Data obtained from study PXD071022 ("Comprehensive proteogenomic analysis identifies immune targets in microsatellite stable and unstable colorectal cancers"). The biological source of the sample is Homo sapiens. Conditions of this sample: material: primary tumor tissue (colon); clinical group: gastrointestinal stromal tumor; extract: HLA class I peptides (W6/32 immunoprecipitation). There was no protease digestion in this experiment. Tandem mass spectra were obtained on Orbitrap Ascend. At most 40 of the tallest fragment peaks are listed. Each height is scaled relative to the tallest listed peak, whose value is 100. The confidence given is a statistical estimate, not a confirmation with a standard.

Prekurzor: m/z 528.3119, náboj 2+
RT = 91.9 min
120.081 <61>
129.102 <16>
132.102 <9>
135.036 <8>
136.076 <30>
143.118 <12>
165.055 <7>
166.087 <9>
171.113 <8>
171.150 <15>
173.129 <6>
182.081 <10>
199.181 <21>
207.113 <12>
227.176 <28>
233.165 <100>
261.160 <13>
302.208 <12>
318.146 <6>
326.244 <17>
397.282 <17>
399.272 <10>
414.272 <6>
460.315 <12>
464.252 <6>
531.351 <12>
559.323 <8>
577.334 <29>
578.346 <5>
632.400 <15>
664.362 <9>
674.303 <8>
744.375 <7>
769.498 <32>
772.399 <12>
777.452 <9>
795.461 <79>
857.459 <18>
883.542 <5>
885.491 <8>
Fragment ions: Imm-F 120.081 | y1 132.102 | Imm-Y 136.076 | a2 233.165 | b2 261.160 | internal TAKL 414.272 | y4 460.315 | internal YTAK 464.252 | y5 531.351 | y6 632.400 | y7-H2O 777.452 | y7 795.461
Proposed sequence: FIYTAKLSL
P(correct): 0.99
Modified residues: none; Formula: C52H82N10O13; Matched intensity: 50%; Neutral mass: 1054.609 Da; Order taken from the database: F1-I2, K6-S8